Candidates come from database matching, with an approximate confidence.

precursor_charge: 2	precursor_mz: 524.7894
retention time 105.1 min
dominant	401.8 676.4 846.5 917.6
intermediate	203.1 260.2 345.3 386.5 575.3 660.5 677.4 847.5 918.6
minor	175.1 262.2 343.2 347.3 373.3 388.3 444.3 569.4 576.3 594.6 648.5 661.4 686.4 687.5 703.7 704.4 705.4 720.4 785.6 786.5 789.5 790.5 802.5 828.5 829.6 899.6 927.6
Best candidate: MAGLTLDSLK (confident)
Mods: none | Molecular formula: C45H81N11O15S | Calculated monoisotopic mass: 1047.5634 Da | Precursor error: +0.8 ppm | Matched intensity: 79% | Cleavages seen: 6 of 9 | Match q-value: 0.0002 | Neutral mass: 1047.564 Da | Stretches of unproven order: L6-D7, S8-K10
Peak identities: 846.5 (y(8)); 676.4 (y(6)); 917.6 (y(9)); 575.3 (y(5)); 847.5 (y(8) M+1); 345.3 (a(4)); 260.2 (b(3) or y(2)); 677.4 (y(6) M+1); 386.5 (y(7)-H2O++); 203.1 (b(2)); 918.6 (y(9) M+1); 175.1 (a(2)); 373.3 (b(4)); 789.5 (y(7)); 828.5 (y(8)-H2O); 347.3 (y(3)); 576.3 (y(5) M+1); 899.6 (y(9)-H2O); 569.4 (b(6)-H2O); 444.3 (y(4)-H2O); 790.5 (y(7) M+1)

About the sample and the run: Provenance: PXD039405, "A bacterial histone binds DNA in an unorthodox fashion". Protein digestion was performed with trypsin. The experiment used CID for fragmentation. The fragment scans are low resolution (about ±0.5 m/z).